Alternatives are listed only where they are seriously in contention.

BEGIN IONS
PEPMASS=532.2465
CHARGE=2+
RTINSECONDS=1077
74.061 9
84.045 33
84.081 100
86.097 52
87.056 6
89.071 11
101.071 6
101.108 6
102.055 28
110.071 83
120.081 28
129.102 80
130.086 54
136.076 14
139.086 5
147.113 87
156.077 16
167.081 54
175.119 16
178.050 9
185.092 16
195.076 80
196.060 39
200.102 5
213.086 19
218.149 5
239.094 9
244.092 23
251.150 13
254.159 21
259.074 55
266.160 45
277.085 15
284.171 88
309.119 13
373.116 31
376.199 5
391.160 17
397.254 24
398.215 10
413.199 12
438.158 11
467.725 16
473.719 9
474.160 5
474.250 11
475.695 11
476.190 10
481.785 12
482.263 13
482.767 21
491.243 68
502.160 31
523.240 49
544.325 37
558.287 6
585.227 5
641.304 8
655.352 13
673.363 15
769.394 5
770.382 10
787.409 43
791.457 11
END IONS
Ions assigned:
147.113,y1
284.171,y2
397.254,y3
544.325,y4
673.363,y5
787.409,y6
467.725,y7^2
277.085,b2
129.102,y1-18
130.086,y1-17
266.160,y2-18
655.352,y5-18
769.394,y6-18
770.382,y6-17
213.086,b2-64
259.074,b2-18
373.116,b3-18
502.160,b4-18
102.055,a1
523.240,prec-18^2
244.092,internal NE
251.150,internal IH
391.160,internal NEF
398.215,internal FIH
84.045,imm(E-18)
84.081,imm(K-17)
86.097,imm(L/I)
87.056,imm(N)
101.108,imm(K)
110.071,imm(H)
120.081,imm(F)
Top candidate: EM(ox)NEFIHK, probability 0.99
Mass error: -1.9 ppm
Intensity explained: 67%
Source protein: Arginine/serine-rich protein PNISR (PNISR, Q8TF01)
Position in protein: 454-461
Order not shown by the fragments: none

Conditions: Origin (species): Homo sapiens. Sample details: method: label-free. Proteins were proteolysed with trypsin. Which fragmentation method? HCD.